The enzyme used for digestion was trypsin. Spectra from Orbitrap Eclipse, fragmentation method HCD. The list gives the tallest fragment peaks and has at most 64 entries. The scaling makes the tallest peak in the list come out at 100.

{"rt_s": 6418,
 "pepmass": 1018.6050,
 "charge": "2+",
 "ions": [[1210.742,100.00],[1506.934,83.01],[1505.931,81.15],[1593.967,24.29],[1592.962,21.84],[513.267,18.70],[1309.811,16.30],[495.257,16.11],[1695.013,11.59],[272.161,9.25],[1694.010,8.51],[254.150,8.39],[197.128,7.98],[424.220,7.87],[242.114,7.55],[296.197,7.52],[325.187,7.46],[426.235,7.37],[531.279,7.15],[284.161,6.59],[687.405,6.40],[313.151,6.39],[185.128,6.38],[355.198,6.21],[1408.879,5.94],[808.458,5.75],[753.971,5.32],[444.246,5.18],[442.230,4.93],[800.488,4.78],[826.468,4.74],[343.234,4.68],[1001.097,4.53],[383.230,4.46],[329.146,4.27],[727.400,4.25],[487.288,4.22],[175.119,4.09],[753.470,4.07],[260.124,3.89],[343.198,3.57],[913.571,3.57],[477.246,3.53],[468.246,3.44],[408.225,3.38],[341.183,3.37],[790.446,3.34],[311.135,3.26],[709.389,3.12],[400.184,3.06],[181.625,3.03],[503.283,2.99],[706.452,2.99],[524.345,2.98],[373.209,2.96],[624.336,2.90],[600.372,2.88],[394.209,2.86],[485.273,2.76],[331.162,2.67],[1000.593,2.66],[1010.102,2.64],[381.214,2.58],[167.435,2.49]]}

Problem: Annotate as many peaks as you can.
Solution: b2 (185.128), int. PV (197.128), int. GSP (242.114), b3-18 (254.150), int. SAT (260.124), b3 (272.161), int. SPV (284.161), int. PVV (296.197), b4-18 (325.187), int. ASAT (331.162), int. GSPV (341.183), b4 (343.198), y3 (343.234), int. LGSP (355.198), int. SPVV (383.230), b5-18 (426.235), b5 (444.246), y5 (487.288), a6 (503.283), b6-18 (513.267), int. PSLLL (524.345), b6 (531.279), y6 (600.372), y7 (687.405), b8-18 (709.389), b8 (727.400), y15^2+ (753.470), y15^2+ isotope (753.971), y8 (800.488), b9-18 (808.458), b9 (826.468), y9 (913.571), y12 (1210.742), y13 (1309.811), y14 (1408.879), y15 (1505.931), y15 isotope (1506.934), y16 (1592.962), y16 isotope (1593.967), y17 (1694.010), y17 isotope (1695.013)

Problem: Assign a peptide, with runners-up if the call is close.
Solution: LASATSPVVPSLLLSLGSPVK 0.99

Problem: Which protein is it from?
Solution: HEAT repeat-containing protein 1 (Heatr1, A0A8C2MP98), residues 912 to 932.

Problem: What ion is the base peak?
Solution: The signal at m/z 1210.742 corresponds to y12, namely the last 12 residues (PSLLLSLGSPVK), charge 1+.

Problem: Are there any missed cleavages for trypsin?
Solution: Zero.

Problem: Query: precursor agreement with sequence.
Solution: m/z calculated: 1018.6037. Resulting error: +1.3 ppm.